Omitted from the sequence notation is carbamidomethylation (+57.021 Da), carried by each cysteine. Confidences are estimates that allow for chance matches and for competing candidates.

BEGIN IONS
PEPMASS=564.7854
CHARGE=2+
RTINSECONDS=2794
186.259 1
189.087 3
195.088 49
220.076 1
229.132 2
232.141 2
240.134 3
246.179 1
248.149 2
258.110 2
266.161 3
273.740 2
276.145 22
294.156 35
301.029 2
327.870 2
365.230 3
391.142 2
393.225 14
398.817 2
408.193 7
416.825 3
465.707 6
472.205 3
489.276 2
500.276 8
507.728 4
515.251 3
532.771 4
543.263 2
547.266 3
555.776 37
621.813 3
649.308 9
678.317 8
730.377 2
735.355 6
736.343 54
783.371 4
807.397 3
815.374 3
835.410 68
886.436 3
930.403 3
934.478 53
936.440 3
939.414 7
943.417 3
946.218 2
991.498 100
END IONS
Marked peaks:
195.088 b2+
229.132 y2-NH3+
266.161 a3+
276.145 b3-H2O+
294.156 b3+
365.230 a4+
393.225 b4+
489.276 y5+
555.776 p-H2O++
649.308 y6+
736.343 y7+
835.410 y8+
934.478 y9+
936.440 b10-H2O+
991.498 y10+
Possible identities:
1) HGVVSCSGVAR	confident, 99%
Molecular formula: C45H77N17O15S
Theoretical neutral mass: 1127.5506 Da
Precursor mass error: +5.0 ppm
Explained intensity: 80%
Source protein: Major centromere autoantigen B (CENPB, P07199)
Residues: 130-140
Observed mass: 1127.556 Da

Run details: Taxonomy: Homo sapiens. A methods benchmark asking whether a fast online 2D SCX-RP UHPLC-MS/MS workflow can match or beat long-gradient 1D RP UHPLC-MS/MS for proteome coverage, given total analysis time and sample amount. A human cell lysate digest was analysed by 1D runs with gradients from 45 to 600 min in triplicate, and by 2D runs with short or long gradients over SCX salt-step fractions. The sample: material: cell lysate tryptic digest; method: 1D RP UHPLC-MS/MS, 480 min gradient. The protease used was trypsin. Fragmented by HCD.